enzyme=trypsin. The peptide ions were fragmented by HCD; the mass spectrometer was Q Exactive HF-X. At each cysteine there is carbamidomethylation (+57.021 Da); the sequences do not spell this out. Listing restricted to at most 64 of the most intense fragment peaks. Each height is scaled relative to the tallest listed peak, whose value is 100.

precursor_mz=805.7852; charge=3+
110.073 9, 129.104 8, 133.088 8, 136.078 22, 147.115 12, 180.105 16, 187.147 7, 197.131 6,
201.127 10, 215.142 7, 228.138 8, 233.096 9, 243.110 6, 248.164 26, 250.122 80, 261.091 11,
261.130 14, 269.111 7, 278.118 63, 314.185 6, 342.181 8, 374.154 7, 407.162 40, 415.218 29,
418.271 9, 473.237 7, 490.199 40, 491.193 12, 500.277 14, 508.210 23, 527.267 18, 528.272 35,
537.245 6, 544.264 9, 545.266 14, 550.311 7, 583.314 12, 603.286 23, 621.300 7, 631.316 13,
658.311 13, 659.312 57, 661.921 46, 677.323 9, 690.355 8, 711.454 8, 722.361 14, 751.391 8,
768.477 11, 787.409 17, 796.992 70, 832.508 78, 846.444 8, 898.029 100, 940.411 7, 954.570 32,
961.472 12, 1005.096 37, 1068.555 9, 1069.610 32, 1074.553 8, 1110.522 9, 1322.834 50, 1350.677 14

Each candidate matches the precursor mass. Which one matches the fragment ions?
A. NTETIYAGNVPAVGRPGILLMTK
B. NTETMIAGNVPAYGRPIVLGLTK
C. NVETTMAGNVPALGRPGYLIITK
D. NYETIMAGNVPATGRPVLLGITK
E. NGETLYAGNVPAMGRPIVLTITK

NYETIMAGNVPATGRPVLLGITK (D).

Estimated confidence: very high, 99%
Peak assignments: y18(2+) 898.029, a2 250.122, y17(2+) 832.508, y16(2+) 796.992, b2 278.118, y13 1322.834, y13(2+) 661.921, b4-H2O 490.199, b3 407.162, y20(2+) 1005.096, y19(2+) 954.570, y21(2+) 1069.610, y2 248.164, b5-H2O 603.286, b4 508.210, immonium Y 136.078, y1 147.115, b2-NH3 261.091, y15(2+) 768.477, y4-NH3(2+) 201.127, y4 418.271, y14(2+) 711.454, y1-H2O 129.104, AGNV internal 342.181, MAGN internal 374.154, TI internal 215.142, TI-CO internal 187.147, b5 621.300, AGN internal 243.110, VP internal 197.131
Probable co-eluting peptide: IM[Oxidation]FEIDGVSEEVAR, 2+, precursor 805.90. Ions: b2 261.130, b4 537.245, y6 690.355, y8 846.444, y9 961.472, y10 1074.553, y12 1350.677